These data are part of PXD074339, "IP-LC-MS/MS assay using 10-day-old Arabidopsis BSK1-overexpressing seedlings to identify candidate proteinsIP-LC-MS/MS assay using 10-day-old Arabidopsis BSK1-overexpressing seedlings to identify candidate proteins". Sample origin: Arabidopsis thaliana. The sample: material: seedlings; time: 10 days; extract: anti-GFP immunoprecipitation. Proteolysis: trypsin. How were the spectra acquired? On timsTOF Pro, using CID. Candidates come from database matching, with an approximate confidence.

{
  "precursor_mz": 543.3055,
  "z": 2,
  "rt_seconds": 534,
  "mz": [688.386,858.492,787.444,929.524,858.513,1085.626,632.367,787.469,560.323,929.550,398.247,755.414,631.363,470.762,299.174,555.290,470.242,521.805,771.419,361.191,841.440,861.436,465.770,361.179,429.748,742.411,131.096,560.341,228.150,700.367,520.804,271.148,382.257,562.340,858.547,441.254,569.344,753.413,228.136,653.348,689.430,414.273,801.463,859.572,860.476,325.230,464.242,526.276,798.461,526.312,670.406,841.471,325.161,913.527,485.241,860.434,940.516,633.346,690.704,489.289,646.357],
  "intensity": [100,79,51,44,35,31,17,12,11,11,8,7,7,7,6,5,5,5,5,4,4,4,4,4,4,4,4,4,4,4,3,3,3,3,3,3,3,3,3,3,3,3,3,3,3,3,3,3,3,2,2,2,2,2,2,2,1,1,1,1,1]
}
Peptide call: (cam)-VAAVGAAKGER
Match confidence: more likely than not
Identified fragments: y(3) (361.179) | y(4) (489.289) | y(5) (560.323) | y(6) (631.363) | y(7) (688.386) | y(8) (787.444) | y(9) (858.492) | y(9) 2+ (429.748) | y(10) (929.524) | b(2) (228.136) | b(3) (299.174) | b(4) (398.247) | b(6) (526.312) | y(9)-NH3 (841.471)